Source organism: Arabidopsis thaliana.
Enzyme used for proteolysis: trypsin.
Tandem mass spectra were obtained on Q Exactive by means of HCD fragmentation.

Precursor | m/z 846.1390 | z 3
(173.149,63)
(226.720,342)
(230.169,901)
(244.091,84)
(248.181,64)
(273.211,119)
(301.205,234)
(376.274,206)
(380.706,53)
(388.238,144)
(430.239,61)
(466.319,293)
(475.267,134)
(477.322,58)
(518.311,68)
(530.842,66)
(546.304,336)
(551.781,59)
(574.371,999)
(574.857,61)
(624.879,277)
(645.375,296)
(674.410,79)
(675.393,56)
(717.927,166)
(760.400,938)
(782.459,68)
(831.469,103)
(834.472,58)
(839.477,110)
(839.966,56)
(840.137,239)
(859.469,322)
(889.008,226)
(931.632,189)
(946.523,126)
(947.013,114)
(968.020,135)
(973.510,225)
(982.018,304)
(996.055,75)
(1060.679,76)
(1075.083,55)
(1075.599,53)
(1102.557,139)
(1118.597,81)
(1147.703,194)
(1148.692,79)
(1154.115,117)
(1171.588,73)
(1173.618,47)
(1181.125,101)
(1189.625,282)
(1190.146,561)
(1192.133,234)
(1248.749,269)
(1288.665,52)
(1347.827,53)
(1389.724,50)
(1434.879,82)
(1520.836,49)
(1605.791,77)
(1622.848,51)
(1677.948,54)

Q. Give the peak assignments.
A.
- y1 +K[TMT6plex], 376.274
- y2 +T, 477.322
- y3 +P, 574.371
- y4 +K[TMT6plex], 931.632
- y4(2+), 466.319
- y5 +E, 1060.679
- y5(2+), 530.842
- y6 +S, 1147.703
- y7 +T, 1248.749
- y7(2+), 624.879
- y8 +V, 1347.827
- y8(2+), 674.410
- y9 +S, 1434.879
- y9(2+), 717.927
- y10(2+) +E, 782.459
- y11 +N, 1677.948
- y11(2+), 839.477
- y12(2+) +V, 889.008
- y13(2+) +D, 946.523
- y14(2+) +V, 996.055
- y16(2+) +SA, 1075.083
- y17(2+) +S, 1118.597
- b1 +[TMT6plex]-A, 301.205
- b2 +S, 388.238
- b3 +S, 475.267
- b4 +A, 546.304
- b5 +V, 645.375
- b6 +D, 760.400
- b7 +V, 859.469
- b8 +N, 973.510
- b9 +E, 1102.557
- b11 +SV, 1288.665
- b12 +T, 1389.724
- b14 +SE, 1605.791
- b15(2+) +K[TMT6plex], 982.018
- b10-H2O, 1171.588
- a1, 273.211
- a4, 518.311
- a7, 831.469
- p-H2O(3+), 840.137
- internal NE, 244.091
- internal TSEK[TMT6plex], 675.393
- intact tag, 230.169
- y11(2+)+i, 839.966
- y13(2+)+i, 947.013
- y16(2+)+i, 1075.599
- y6+i, 1148.692

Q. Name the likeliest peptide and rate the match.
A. [TMT6plex]-ASSAVDVNESVTSEK[TMT6plex]PTK[TMT6plex]
Confidence: 0.99
Not ruled out: nothing close

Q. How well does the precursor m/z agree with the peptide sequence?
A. Taking 846.1406 as the calculated m/z, the error equals -1.9 ppm.

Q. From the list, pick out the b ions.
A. b1, b2, b3, b4, b5, b6, b7, b8, b9, b11, b12, b14 and b15.